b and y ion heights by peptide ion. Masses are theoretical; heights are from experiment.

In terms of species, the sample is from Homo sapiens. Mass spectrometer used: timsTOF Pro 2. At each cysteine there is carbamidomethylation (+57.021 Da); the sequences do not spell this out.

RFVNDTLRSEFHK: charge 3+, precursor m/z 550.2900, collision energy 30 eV
BEGIN PEAKS
431.240|168 "y3"
501.778|201 "b8++"
509.277|333 "y8++"
517.288|193 "b4"
545.294|403 "b9++"
560.283|442 "y4"
609.815|680 "b10++"
623.812|243 "y10++"
632.315|213 "b5"
647.315|504 "y5"
683.349|999 "b11++"
733.363|131 "b6"
751.879|756 "b12++"
846.447|53 "b7"
1002.548|190 "b8"
1089.580|160 "b9"
1132.575|185 "y9"
END PEAKS

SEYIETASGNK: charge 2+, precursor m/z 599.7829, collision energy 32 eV
BEGIN PEAKS
380.145|210 "b3"
476.246|311 "y5"
493.229|225 "b4"
577.294|350 "y6"
706.337|999 "y7"
819.421|330 "y8"
982.484|179 "y9"
END PEAKS

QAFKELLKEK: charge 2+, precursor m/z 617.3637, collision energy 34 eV
BEGIN PEAKS
276.155|295 "y2"
347.171|489 "b3"
404.250|999 "y3"
517.334|274 "y4"
630.419|287 "y5"
717.393|295 "b6"
759.461|447 "y6"
830.477|223 "b7"
887.556|346 "y7"
1034.625|666 "y8"
1087.615|539 "b9"
1105.662|325 "y9"
END PEAKS

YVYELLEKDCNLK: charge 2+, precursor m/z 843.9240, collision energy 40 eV
BEGIN PEAKS
263.139|999 "b2"
426.202|397 "b3"
534.270|448 "y4"
555.245|779 "b4"
649.297|470 "y5"
668.329|757 "b5"
777.392|500 "y6"
781.413|514 "b6"
910.456|492 "b7"
1019.519|367 "y8"
1038.551|661 "b8"
1153.578|536 "b9"
1424.709|184 "y11"
1427.651|287 "b11"
1540.735|176 "b12"
END PEAKS

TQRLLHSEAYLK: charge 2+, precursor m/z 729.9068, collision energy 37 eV
BEGIN PEAKS
494.297|723 "y4"
499.299|999 "b4"
612.383|219 "b5"
710.372|552 "y6"
749.442|999 "b6"
836.474|514 "b7"
965.516|723 "b8"
1199.617|181 "b10"
END PEAKS

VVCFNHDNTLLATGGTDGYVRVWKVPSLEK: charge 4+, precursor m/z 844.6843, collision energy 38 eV
BEGIN PEAKS
287.166|322 "y5++"
573.324|215 "y5"
657.319|331 "b11++"
692.838|417 "b12++"
743.361|546 "b13++"
780.948|327 "y13++"
838.462|493 "y14++"
917.497|475 "y16++"
946.007|999 "y17++"
996.531|331 "y18++"
1032.050|519 "y19++"
1087.463|40 "b9"
1088.592|856 "y20++"
1200.547|269 "b10"
END PEAKS

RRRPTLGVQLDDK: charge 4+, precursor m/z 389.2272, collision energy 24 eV
BEGIN PEAKS
262.140|488 "y2"
377.167|556 "y3"
390.751|863 "b6++"
419.262|948 "b7++"
468.796|999 "b8++"
469.311|482 "b3"
490.251|556 "y4"
532.825|755 "b9++"
618.309|278 "y5"
END PEAKS

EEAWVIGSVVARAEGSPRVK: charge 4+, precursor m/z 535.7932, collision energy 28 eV
BEGIN PEAKS
259.092|174 "b2"
330.130|177 "b3"
402.282|160 "y3"
422.238|208 "y8++"
499.335|177 "y4"
516.209|90 "b4"
535.807|240 "y10++"
585.341|625 "y11++"
615.277|195 "b5"
634.875|359 "y12++"
643.389|212 "y6"
678.391|599 "y13++"
706.902|999 "y14++"
728.361|135 "b6"
763.444|341 "y15++"
772.431|128 "y7"
812.978|198 "y16++"
843.468|154 "y8"
END PEAKS

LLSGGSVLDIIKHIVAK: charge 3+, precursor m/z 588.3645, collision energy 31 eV
BEGIN PEAKS
218.150|281 "y2"
227.175|434 "b2"
317.218|278 "y3"
428.250|385 "b5"
430.302|350 "y4"
567.361|170 "y5"
614.351|118 "b7"
624.906|392 "y11++"
668.422|548 "y12++"
695.456|257 "y6"
725.443|465 "y14++"
768.959|999 "y15++"
773.472|316 "b15++"
808.540|295 "y7"
825.501|489 "y16++"
842.462|253 "b9"
921.624|232 "y8"
1036.651|170 "y9"
1149.735|166 "y10"
1248.804|225 "y11"
END PEAKS

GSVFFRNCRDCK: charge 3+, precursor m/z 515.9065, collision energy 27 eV
BEGIN PEAKS
307.143|211 "y2"
562.775|457 "b9++"
578.261|362 "y8++"
578.271|478 "y4"
620.288|468 "b10++"
651.795|932 "y9++"
700.303|327 "b11++"
701.329|999 "y10++"
744.845|415 "y11++"
852.345|478 "y6"
END PEAKS

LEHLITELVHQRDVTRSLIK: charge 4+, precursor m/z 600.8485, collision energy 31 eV
BEGIN PEAKS
380.193|486 "b3"
408.769|393 "y7++"
460.313|250 "y4"
466.282|583 "y8++"
475.271|90 "b8++"
493.277|226 "b4"
544.333|370 "y9++"
593.335|213 "b10++"
606.361|117 "b5"
608.362|117 "y10++"
616.414|476 "y5"
676.891|999 "y11++"
707.409|190 "b6"
726.426|286 "y12++"
782.968|406 "y13++"
792.928|286 "b13++"
816.530|263 "y7"
836.451|320 "b7"
847.489|493 "y14++"
898.013|569 "y15++"
949.535|313 "b8"
954.555|173 "y16++"
1011.097|270 "y17++"
END PEAKS

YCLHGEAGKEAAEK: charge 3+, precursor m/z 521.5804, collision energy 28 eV
BEGIN PEAKS
324.101|334 "b2"
347.193|243 "y3"
402.217|482 "y8++"
495.249|585 "y10++"
547.272|299 "y5"
563.778|999 "y11++"
573.256|490 "b10++"
574.244|139 "b4"
608.774|370 "b11++"
620.320|390 "y12++"
700.335|617 "y13++"
708.814|346 "b13++"
732.389|490 "y7"
760.308|231 "b6"
803.426|342 "y8"
831.345|442 "b7"
888.367|402 "b8"
932.468|88 "y9"
989.490|358 "y10"
END PEAKS

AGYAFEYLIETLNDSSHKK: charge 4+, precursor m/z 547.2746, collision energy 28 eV
BEGIN PEAKS
363.166|788 "b4"
510.235|632 "b5"
515.270|882 "y9++"
579.791|913 "y10++"
586.331|687 "y5"
636.333|601 "y11++"
692.875|702 "y12++"
701.358|476 "y6"
802.341|843 "b7"
815.401|999 "y7"
915.425|640 "b8"
928.485|851 "y8"
1029.532|523 "y9"
1158.575|507 "y10"
END PEAKS

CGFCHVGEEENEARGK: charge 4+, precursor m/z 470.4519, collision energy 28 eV
BEGIN PEAKS
331.612|334 "b5++"
360.235|155 "y3"
365.128|222 "b3"
402.204|336 "y7++"
431.272|334 "y4"
474.179|205 "b8++"
525.158|262 "b4"
538.700|236 "b9++"
559.757|644 "y10++"
560.315|343 "y5"
609.291|165 "y11++"
662.217|26 "b5"
674.358|999 "y6"
677.821|277 "y12++"
757.836|217 "y13++"
761.286|324 "b6"
803.401|79 "y7"
932.443|386 "y8"
947.350|258 "b8"
1076.392|205 "b9"
1118.507|155 "y10"
1217.576|176 "y11"
END PEAKS